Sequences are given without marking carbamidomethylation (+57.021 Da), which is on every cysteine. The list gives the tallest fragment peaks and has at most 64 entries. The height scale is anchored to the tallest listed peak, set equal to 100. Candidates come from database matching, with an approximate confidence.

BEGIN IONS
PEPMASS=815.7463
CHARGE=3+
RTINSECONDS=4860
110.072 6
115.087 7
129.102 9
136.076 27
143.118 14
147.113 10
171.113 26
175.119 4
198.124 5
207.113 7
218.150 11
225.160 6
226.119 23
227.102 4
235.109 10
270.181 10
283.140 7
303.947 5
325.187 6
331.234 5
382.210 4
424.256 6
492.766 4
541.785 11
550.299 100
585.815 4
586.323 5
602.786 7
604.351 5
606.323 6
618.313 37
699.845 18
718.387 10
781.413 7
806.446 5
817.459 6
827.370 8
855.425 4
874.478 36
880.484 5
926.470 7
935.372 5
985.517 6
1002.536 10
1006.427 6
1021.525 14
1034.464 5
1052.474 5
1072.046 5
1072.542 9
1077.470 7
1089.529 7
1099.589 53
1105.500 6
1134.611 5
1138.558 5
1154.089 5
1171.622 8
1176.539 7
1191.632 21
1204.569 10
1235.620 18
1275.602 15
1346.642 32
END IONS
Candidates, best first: {"VAVYSPHTAYDAAPQGVNSWLAK": "secure, 99%"}
Formula: C112H165N29O33 | Theoretical neutral mass: 2444.2125 Da | Share of listed intensity explained: 66% | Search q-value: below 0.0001 | Precursor neutral mass: 2444.217 Da | Residues whose order the peaks leave open: V1-A2, Y4-T8, S19-W20
Fragment ions:
110.072 immonium H
129.102 y1-H2O
136.076 immonium Y
143.118 a2
147.113 y1
171.113 b2
198.124 int PQ-CO
207.113 int AY-CO
218.150 y2
226.119 int PQ
235.109 int AY
270.181 b3
283.140 int PQG
331.234 y3
382.210 int PQGV
492.766 y9-H2O²⁺
541.785 y10-NH3²⁺
550.299 y10²⁺
585.815 y11²⁺
602.786 b11²⁺
604.351 y5
718.387 y6
817.459 y7
855.425 b8
874.478 y8
926.470 b9
985.517 y9-NH3
1002.536 y9
1089.529 b10
1099.589 y10
1204.569 b11
1275.602 b12
1346.642 b13

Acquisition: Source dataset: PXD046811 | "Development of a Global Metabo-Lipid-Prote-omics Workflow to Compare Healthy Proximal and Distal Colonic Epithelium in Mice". Organism(s): Mus musculus. Conditions of this sample: genotype: wild type; health: healthy. The peptides result from digestion with trypsin. Run on Q Exactive HF-X, fragmented with HCD.